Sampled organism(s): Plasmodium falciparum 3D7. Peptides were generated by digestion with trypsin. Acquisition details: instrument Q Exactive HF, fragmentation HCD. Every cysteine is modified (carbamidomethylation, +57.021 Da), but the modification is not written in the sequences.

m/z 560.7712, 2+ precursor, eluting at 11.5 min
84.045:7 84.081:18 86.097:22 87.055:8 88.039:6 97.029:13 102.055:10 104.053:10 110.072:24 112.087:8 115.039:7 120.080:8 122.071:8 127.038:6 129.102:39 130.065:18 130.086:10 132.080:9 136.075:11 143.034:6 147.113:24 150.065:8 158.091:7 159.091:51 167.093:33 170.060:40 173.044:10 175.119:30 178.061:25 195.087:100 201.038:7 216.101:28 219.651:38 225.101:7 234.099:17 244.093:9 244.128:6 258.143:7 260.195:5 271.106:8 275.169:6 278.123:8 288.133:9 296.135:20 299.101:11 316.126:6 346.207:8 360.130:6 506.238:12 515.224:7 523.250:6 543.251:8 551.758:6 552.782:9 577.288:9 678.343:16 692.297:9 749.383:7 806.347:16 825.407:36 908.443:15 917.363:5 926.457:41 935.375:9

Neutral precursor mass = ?
1119.528 Da, where the mass equals 2 times (m/z − 1.00728).

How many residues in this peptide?
10 amino acid residues.

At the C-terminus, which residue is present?
R, arginine.

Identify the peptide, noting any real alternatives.
1) GHTFTTTAER [99%]

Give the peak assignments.
immonium E-H2O 84.05
immonium E 102.06
immonium H 110.07
immonium R-NH3 112.09
immonium F 120.08
y1-NH3 158.09
a2 167.09
y1 175.12
b2 195.09
b3-H2O 278.12
b3 296.14
y5 577.29
y6 678.34
y7 825.41
y8-H2O 908.44
y8 926.46

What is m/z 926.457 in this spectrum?
The signal at m/z 926.457 corresponds to y8, namely the last 8 residues (TFTTTAER), charge 1+.